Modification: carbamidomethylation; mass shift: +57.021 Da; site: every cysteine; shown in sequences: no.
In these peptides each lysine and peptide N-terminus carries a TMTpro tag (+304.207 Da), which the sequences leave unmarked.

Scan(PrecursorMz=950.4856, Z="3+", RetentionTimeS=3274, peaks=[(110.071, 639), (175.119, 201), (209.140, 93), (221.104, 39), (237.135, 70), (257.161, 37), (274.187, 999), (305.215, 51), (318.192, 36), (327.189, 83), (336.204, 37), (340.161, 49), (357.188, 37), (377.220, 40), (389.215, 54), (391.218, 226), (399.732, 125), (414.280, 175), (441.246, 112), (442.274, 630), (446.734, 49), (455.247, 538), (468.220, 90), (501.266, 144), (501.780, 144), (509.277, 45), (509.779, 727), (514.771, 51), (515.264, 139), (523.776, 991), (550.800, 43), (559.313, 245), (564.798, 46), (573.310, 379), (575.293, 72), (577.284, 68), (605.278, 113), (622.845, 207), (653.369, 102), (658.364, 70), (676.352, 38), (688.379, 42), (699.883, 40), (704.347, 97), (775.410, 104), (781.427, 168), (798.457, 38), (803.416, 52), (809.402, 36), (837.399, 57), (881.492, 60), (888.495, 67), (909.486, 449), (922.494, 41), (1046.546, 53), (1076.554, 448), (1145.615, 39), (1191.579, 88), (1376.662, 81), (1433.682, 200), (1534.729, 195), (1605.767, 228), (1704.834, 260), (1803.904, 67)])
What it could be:
* HPNQQHVVATGGQDGMLSIWDVR 0.99
Molecular formula: C117[13C]7H194N36[15N]2O37S; Error: -0.5 ppm; Explained intensity: 82%; Bond coverage: 19 of 22; Protein match: Nucleoporin Nup43 (NUP43, Q8NFH3); Protein positions: 226-248; Organism: Homo sapiens; Neutral mass: 2848.435 Da; Stretches of unproven order: P2-N3, G12-Q13, G15-M16
Marked peaks:
274.187 y2
523.776 b6++
110.071 imm H
442.274 b1
455.247 b5++
909.486 b5
1076.554 y9
573.310 b7++
1704.834 y16
1605.767 y15
391.218 b4++
622.845 b8++
175.119 y1
1433.682 y13
1534.729 y14
414.280 a1
781.427 b4
501.266 y8-H2O++
515.264 b6-NH3++
605.278 PNQQH internal
775.410 y6
653.369 b3
704.347 PNQQHV internal
209.140 HV-CO internal
468.220 PNQQ internal
1191.579 y10
327.189 b3++
1376.662 y12
575.293 y4
658.364 b9++
237.135 HV internal
888.495 y7
1803.904 y17
881.492 a5
389.215 y3
1046.546 b6
305.215 whole tag
514.771 b6-H2O++
446.734 b5-NH3++
340.161 PNQ internal
564.798 b7-NH3++
688.379 y5
699.883 b10-H2O++
1145.615 b7
257.161 y2-NH3
336.204 HVV internal

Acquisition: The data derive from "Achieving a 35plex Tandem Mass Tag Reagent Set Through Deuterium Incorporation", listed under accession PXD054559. The analysed material came from Homo sapiens. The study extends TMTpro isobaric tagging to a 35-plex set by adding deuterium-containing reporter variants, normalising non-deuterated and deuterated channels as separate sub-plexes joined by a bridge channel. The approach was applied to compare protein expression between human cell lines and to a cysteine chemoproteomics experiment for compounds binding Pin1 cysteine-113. Sample conditions: material: cells. Protease: trypsin. Ions fragmented via HCD.